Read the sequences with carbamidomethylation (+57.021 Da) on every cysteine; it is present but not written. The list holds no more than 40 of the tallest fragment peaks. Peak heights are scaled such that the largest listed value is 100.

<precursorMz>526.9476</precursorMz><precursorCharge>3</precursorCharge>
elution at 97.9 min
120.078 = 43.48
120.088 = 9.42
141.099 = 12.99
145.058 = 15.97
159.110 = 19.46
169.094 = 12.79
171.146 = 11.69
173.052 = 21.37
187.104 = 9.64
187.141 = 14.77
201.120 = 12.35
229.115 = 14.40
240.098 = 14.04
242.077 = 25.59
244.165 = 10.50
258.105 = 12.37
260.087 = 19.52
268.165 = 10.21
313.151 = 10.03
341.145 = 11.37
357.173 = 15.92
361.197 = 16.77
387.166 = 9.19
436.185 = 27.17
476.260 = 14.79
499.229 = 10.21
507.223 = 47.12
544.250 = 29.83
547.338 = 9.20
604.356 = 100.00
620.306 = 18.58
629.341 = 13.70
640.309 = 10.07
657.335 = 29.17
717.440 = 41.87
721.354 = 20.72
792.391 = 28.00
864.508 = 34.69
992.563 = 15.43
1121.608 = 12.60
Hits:
1) DGSVVEQFIGFRPK (99%)
Modifications: none
Mass error: +0.5 ppm
Bond coverage: 8 of 13
Precursor neutral mass: 1577.821 Da
Residues the ladder does not order: D1-S3, F11-R12, P13-K14
Assignments:
b3-H2O 242.077
y2 244.165
b3 260.087
b4-H2O 341.145
internal-GFR 361.197
y4 547.338
y5 604.356
y6 717.440
y7 864.508
y8 992.563
y9 1121.608

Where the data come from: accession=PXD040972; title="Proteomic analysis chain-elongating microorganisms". Recorded for this sample: organism: Clostridium kluyveri-dominated enrichment culture; material: cell pellet; medium: mineral medium. Digestion was done with trypsin. Spectra were recorded on Q Exactive using HCD fragmentation.